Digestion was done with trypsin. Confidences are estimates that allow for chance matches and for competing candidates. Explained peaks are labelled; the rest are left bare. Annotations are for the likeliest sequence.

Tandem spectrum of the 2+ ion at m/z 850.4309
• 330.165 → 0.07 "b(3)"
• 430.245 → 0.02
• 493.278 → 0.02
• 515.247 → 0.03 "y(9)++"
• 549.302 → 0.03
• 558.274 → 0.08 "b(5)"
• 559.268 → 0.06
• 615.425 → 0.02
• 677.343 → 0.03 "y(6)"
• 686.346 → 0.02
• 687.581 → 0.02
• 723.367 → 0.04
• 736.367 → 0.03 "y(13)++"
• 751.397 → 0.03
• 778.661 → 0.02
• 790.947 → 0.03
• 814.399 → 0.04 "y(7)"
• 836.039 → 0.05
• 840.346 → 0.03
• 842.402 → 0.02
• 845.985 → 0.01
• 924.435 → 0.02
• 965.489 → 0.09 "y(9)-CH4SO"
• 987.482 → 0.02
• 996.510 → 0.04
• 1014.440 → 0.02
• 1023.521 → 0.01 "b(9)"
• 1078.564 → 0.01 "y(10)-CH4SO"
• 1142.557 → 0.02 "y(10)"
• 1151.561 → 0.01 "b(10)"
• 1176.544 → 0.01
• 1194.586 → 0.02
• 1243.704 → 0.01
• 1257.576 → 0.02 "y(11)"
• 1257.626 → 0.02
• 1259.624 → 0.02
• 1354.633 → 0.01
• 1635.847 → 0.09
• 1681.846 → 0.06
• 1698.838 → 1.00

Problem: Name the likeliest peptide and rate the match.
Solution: {"EVTLDLSQHQGM[Oxidation]AVR": "fairly high"}

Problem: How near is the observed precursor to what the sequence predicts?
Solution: By calculation the m/z is 850.4252, which means an error of +6.7 ppm.